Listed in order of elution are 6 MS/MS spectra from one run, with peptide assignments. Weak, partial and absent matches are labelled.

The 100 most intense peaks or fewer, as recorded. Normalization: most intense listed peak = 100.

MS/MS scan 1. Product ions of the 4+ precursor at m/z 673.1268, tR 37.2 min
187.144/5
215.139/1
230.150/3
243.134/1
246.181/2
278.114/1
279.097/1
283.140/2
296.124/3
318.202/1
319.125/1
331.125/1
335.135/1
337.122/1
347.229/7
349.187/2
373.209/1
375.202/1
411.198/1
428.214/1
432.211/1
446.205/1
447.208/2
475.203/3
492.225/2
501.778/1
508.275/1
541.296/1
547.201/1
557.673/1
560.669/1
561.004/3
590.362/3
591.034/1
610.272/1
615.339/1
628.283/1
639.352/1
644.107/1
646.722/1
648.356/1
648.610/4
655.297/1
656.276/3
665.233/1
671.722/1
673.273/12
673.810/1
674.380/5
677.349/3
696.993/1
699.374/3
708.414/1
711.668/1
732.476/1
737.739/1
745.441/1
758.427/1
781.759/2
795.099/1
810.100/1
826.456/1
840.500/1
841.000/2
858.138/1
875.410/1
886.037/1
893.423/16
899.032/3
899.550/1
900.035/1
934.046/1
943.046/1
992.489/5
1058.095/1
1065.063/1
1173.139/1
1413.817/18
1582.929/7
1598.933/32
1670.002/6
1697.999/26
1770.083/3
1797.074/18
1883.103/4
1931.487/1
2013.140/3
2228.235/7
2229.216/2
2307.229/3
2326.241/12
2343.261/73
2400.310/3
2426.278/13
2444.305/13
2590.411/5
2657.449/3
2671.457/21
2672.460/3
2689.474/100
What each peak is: 187.144 is a2 | 215.139 is b2 | 230.150 is int KT | 246.181 is y2 | 331.125 is int TND | 347.229 is y3 | 639.352 is y17 3+ | 677.349 is y6 | 781.759 is b21 3+ | 840.500 is b15-H2O 2+ | 858.138 is b23 3+ | 875.410 is y8-H2O | 893.423 is y8 | 899.032 is b16 2+ | 934.046 is b17-NH3 2+ | 992.489 is y9 | 1413.817 is b12 | 1598.933 is b14 | 1670.002 is a15 | 1697.999 is b15 | 1797.074 is b16 | 2013.140 is b18 | 2228.235 is b20 | 2326.241 is b21-NH3 | 2343.261 is b21 | 2426.278 is b22-H2O | 2444.305 is b22 | 2689.474 is prec
Proposed peptide: TIQKTTTRRIVDGKVVSETNDTKV
ID confidence: highly likely, 90%

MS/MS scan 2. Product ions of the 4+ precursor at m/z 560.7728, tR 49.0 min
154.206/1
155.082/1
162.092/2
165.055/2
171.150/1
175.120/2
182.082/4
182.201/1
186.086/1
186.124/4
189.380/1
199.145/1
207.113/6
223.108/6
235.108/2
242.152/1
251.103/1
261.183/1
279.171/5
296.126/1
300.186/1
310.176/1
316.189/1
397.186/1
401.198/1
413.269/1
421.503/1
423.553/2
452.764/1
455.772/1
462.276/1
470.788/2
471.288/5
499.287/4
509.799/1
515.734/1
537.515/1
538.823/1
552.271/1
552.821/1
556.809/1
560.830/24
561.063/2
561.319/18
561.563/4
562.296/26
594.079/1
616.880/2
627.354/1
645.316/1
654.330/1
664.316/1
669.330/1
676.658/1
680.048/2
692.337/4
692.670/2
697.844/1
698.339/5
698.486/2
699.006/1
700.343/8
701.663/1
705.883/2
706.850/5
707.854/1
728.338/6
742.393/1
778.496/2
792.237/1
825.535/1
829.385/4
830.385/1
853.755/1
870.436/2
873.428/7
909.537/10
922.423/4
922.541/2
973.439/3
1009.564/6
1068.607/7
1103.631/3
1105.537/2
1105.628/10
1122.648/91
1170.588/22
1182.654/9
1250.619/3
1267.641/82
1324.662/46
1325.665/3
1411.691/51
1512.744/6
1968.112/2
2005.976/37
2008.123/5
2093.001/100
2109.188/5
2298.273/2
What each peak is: 155.082 is int GP | 175.120 is y1 | 207.113 is a2 | 223.108 is int SY-CO | 235.108 is b2 | 251.103 is int SY | 669.330 is y19 3+ | 697.844 is y14-NH3 2+ | 698.339 is y20 3+ | 700.343 is a6 | 728.338 is b6 | 829.385 is b7 | 830.385 is b7 iso1 | 870.436 is y8 | 973.439 is b9 | 1170.588 is y11 | 1250.619 is y12-NH3 | 1267.641 is y12 | 1324.662 is y13 | 1325.665 is y13 iso1 | 1411.691 is y14 | 1512.744 is y15 | 2005.976 is y19 | 2093.001 is y20
Proposed peptide: FSSRSYTSGPGSRISSSSFSR
ID confidence: highly likely, 90%

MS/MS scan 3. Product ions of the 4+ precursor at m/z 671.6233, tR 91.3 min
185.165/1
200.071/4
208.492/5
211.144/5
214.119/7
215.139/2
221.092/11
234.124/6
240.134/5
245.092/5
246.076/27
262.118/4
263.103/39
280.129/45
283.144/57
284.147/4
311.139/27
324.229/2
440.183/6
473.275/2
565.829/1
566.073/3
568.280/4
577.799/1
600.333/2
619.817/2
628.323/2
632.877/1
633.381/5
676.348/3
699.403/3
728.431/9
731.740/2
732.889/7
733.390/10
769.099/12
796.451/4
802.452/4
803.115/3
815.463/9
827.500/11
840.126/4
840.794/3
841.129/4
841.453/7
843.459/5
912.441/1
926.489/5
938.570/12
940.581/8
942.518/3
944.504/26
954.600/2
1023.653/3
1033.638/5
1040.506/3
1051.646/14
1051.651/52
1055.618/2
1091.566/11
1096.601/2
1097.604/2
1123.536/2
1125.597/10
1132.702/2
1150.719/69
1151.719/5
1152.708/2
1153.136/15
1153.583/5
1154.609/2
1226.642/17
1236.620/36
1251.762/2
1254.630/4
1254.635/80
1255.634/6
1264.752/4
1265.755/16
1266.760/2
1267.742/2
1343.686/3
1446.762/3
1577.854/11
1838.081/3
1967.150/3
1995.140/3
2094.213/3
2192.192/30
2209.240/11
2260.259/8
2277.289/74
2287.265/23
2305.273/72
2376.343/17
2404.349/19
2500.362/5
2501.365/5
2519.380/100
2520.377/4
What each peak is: 211.144 is int PL | 214.119 is int VN | 215.139 is int LT | 262.118 is y2-H2O | 263.103 is y2-NH3 | 280.129 is y2 | 283.144 is a2 | 284.147 is a2 iso1 | 311.139 is b2 | 324.229 is int PLI | 440.183 is b3 | 568.280 is b4 | 676.348 is b11 2+ | 732.889 is b12 2+ | 733.390 is b12 2+ iso1 | 769.099 is b20 3+ | 840.126 is b22 3+ | 912.441 is b7 | 942.518 is y17-NH3 2+ | 1040.506 is b8 | 1096.601 is b19 2+ | 1125.597 is a9 | 1153.136 is b20 2+ | 1153.583 is b9 | 1226.642 is a10 | 1236.620 is b10-H2O | 1254.635 is b10 | 1255.634 is b10 iso1 | 1446.762 is b12-H2O | 1577.854 is b13 | 2192.192 is b19 | 2277.289 is a20 | 2287.265 is b20-H2O | 2305.273 is b20 | 2376.343 is a21 | 2404.349 is b21 | 2500.362 is b22-H2O | 2501.365 is b22-H2O iso1
Proposed peptide: YFEKSKEQLTPLIKKAGTELVNF
ID confidence: almost certain, 99%

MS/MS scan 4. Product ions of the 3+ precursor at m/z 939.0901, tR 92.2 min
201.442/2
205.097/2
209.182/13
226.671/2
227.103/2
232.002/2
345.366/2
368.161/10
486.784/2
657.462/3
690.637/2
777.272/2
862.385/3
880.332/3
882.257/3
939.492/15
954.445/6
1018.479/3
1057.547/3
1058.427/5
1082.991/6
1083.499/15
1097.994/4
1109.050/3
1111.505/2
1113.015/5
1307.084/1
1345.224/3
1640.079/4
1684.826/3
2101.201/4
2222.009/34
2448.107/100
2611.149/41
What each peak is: 205.097 is y1 | 227.103 is int EP | 368.161 is y2 | 954.445 is b17 2+ | 1018.479 is b18 2+ | 1058.427 is b10 | 1082.991 is b19 2+ | 1083.499 is b19 2+ iso1 | 1111.505 is b20 2+ | 1307.084 is y22 2+ | 2222.009 is b20 | 2448.107 is b22 | 2611.149 is b23
Proposed peptide: DSDAASPREEPRAPWIEQEGPEYW
ID confidence: highly likely, 90%

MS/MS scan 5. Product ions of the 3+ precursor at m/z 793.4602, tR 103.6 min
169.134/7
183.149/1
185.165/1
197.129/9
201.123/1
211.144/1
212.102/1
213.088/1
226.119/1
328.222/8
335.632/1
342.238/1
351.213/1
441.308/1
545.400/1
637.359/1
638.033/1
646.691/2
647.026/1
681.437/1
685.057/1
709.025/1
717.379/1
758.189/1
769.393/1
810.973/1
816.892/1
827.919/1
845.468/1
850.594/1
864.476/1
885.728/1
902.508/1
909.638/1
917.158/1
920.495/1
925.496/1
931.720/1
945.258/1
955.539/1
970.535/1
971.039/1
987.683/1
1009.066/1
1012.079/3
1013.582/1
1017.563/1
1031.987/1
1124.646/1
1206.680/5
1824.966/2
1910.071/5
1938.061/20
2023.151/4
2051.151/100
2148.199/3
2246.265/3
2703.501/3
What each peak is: 169.134 is int PV-CO | 183.149 is int LP-CO | 197.129 is int PV | 201.123 is int LS | 211.144 is int LP | 328.222 is y3 | 441.308 is y4 | 717.379 is b7 | 845.468 is b8 | 925.496 is b9-NH3 | 1017.563 is b19-NH3 2+ | 1824.966 is b17 | 1910.071 is a18 | 1938.061 is b18 | 2023.151 is a19 | 2051.151 is b19 | 2148.199 is b20
Proposed peptide: STLSEKAKPALEDLRQGLLPVL
ID confidence: about even, 60%
Other candidates: something else, about even, 40%

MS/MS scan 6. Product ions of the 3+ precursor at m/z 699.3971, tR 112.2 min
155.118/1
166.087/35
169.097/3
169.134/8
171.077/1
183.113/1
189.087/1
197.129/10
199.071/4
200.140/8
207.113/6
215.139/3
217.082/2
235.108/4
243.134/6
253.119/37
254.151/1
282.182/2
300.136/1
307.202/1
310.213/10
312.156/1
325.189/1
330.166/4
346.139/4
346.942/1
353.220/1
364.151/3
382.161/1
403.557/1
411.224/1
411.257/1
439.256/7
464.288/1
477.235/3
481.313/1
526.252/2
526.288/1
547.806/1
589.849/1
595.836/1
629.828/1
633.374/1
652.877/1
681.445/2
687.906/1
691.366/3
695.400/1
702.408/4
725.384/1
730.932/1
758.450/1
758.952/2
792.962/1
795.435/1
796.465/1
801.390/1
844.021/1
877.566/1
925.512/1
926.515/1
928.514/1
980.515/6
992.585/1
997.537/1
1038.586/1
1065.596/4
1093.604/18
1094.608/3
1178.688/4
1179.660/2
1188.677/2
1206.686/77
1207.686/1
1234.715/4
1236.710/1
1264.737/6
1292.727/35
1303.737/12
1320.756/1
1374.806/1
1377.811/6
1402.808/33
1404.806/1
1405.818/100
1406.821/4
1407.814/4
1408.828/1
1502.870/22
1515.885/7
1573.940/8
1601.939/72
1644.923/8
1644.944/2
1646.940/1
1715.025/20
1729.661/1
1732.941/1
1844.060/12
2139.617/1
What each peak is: 166.087 is y1 | 169.097 is int PA | 169.134 is int PV-CO | 183.113 is b2-NH3 | 189.087 is int ES-CO | 197.129 is int PV | 199.071 is int ES-H2O | 200.140 is b2 | 215.139 is int LE-CO | 217.082 is int ES | 235.108 is y2-H2O | 243.134 is int LE | 253.119 is y2 | 282.182 is int PAL | 310.213 is int LPV | 312.156 is int LES-H2O | 330.166 is int LES | 364.151 is y3-H2O | 382.161 is y3 | 411.224 is b8-NH3 2+ | 439.256 is int PVLE | 464.288 is b5-NH3 | 477.235 is y4-H2O | 481.313 is b5 | 526.252 is int PALED | 526.288 is int PVLES | 691.366 is y6 | 725.384 is b7 | 792.962 is b15-NH3 2+ | 1179.660 is b11 | 1264.737 is a12 | 1292.727 is b12 | 1405.818 is b13 | 1406.821 is b13 iso1 | 1407.814 is b13 iso2 | 1408.828 is b13 iso3 | 1502.870 is b14 | 1573.940 is a15 | 1601.939 is b15 | 1715.025 is b16 | 1844.060 is b17
Proposed peptide: AKPALEDLRQGLLPVLESF
ID confidence: almost certain, 99%

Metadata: Sample: Homo sapiens. Frozen tumor tissue homogenized in CHAPS lysis buffer; MHC I complexes immunoprecipitated with W6/32 antibody beads, acid-eluted, peptides desalted on C18 stage tips; label-free nanoLC-MS/MS (C18, positive mode) on Q Exactive HF or Orbitrap Exploris 480. Sample conditions: material: lung tumor tissue; clinical group: non-small cell lung carcinoma; extract: MHC class I immunoprecipitation (W6/32), eluted peptides. Digestion: none; peptides measured without protease treatment.